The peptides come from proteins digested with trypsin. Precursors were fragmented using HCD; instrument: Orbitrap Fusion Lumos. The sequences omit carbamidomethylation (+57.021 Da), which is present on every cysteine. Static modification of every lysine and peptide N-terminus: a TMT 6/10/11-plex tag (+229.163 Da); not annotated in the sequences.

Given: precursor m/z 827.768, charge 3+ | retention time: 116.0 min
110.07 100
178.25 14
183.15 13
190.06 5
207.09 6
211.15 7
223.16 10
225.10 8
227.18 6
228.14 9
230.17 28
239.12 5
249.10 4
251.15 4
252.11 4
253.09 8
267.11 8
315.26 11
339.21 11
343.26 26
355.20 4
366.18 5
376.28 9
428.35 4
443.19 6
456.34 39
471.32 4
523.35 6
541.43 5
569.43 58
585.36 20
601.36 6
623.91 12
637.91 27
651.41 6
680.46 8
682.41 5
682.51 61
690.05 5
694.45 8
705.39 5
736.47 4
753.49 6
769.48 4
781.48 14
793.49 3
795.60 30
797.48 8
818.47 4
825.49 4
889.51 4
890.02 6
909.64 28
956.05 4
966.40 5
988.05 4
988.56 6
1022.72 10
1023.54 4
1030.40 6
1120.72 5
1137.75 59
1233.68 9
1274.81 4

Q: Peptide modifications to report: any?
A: Yes. To be listed: oxidation on M11 and oxidation on M15.

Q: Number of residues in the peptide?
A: 20 residues.

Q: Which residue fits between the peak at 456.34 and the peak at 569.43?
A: The separation is 113.09, consistent with leucine or isoleucine (L/I) at residue mass 113.08.

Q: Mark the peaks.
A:
110.07,Imm-H
223.16,internal-HI-CO
225.10,internal-DH-CO
227.18,internal-LI
228.14,internal-LN
230.17,cleaved tag
239.12,internal-HE-CO
249.10,internal-HE-H2O
251.15,internal-HI
252.11,internal-NH
253.09,internal-DH
267.11,internal-HE
315.26,a1
343.26,b1
366.18,internal-LDH
428.35,a2
443.19,y4
456.34,b2
541.43,a3
569.43,b3
637.91,b9²⁺
682.51,b4
694.45,b10²⁺
795.60,b5
889.51,b14²⁺
890.02,b14²⁺ iso1
909.64,b6
1022.72,b7
1030.40,y10-CH4SO
1120.72,b8-NH3
1137.75,b8
1274.81,b9

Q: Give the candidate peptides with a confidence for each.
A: LLILLNLDHIM[+15.9949]GGEM[+15.9949]NHESA, very strong, 99%

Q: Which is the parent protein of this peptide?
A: Chemotaxis protein CheW (Dhaf_4154, B8FTS0), residues 128 to 147.

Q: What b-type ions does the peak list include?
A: b1, b2, b3, b4, b5, b6, b7, b8, b9, b10 and b14.

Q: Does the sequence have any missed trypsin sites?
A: It has none.

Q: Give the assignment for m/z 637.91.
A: Ion b9²⁺ is the peak at m/z 637.91: the first 9 residues (LLILLNLDH), charge 2+.